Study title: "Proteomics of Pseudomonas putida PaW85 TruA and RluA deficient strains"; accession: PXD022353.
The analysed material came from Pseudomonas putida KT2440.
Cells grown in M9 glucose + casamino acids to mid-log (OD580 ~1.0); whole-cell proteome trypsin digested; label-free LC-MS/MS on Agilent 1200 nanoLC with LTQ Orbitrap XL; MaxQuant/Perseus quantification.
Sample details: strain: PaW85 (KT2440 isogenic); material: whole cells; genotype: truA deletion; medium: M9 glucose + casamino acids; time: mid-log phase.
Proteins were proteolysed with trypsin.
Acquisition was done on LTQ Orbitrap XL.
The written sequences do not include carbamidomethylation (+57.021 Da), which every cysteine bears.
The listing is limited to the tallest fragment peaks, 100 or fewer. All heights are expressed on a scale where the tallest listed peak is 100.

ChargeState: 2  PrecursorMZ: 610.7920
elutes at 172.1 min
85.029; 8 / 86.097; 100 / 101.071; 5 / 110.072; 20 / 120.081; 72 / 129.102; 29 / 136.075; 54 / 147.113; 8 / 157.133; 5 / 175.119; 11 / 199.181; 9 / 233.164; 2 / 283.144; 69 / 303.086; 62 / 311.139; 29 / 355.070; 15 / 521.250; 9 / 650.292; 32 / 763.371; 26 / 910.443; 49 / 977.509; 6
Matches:
* FYFIEMNTR, probability 0.98
Matched intensity: 73%
Source protein: Biotin carboxylase (accC, Q88QD6)
Position in protein: 287-295
Species: Pseudomonas putida
Order not shown by the fragments: F1-Y2, M6-T8
Annotated peaks:
imm L/I	86.097
imm F	120.081
imm Y	136.075
y1	175.119
a2	283.144
b2	311.139
y4	521.250
y5	650.292
y6	763.371
y7	910.443